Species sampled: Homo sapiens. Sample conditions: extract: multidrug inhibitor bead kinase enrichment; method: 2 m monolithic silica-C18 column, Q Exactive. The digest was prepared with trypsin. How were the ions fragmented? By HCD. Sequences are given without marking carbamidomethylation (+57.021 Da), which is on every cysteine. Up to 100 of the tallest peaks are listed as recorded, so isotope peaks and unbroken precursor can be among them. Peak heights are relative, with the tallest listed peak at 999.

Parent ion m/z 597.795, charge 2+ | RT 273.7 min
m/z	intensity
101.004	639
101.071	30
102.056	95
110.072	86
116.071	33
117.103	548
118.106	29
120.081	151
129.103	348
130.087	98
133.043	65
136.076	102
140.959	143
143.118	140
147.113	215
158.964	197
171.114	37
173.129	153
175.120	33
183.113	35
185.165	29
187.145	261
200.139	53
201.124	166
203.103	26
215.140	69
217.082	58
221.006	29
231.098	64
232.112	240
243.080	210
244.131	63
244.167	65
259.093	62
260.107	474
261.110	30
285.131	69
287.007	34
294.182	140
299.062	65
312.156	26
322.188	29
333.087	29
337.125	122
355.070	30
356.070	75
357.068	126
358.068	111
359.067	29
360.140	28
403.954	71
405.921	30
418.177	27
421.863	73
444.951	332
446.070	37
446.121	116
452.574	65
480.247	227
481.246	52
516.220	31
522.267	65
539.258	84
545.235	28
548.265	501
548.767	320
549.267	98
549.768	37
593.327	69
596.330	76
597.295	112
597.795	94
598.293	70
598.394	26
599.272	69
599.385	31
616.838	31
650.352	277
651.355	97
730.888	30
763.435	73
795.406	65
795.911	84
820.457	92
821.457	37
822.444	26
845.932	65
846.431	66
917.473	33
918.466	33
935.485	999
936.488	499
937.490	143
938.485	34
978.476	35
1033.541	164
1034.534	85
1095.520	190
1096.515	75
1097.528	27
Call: VCN[+0.9840]GIGIGEFK
Chance of being right: 0.99
Other contenders: none close
Modified residues: deamidation on N3; Elemental formula: C52H83N13O17S; Intensity explained: 50%; From protein: Epidermal growth factor receptor (EGFR, P00533); Location: 336-346; Measured neutral mass: 1193.575 Da
Peak annotations: {"147.113": "y1", "294.182": "y2", "480.247": "y4", "593.327": "y5", "650.352": "y6", "763.435": "y7", "820.457": "y8", "935.485": "y9", "1095.520": "y10", "548.265": "y10(2+)", "260.107": "b2", "545.235": "b5", "129.103": "y1-18", "130.087": "y1-17", "917.473": "y9-18", "539.258": "y10-18(2+)", "232.112": "a2", "597.795": "p(2+)", "333.087": "CN[+0.9840]G internal", "102.056": "imm E", "120.081": "imm F", "133.043": "imm C(cam)", "261.110": "b2 iso1", "481.246": "y4 iso1", "548.767": "y10(2+) iso1", "549.267": "y10(2+) iso2", "549.768": "y10(2+) iso3", "598.293": "p(2+) iso1", "651.355": "y6 iso1", "821.457": "y8 iso1", "936.488": "y9 iso1", "937.490": "y9 iso2", "938.485": "y9 iso3", "1096.515": "y10 iso1"}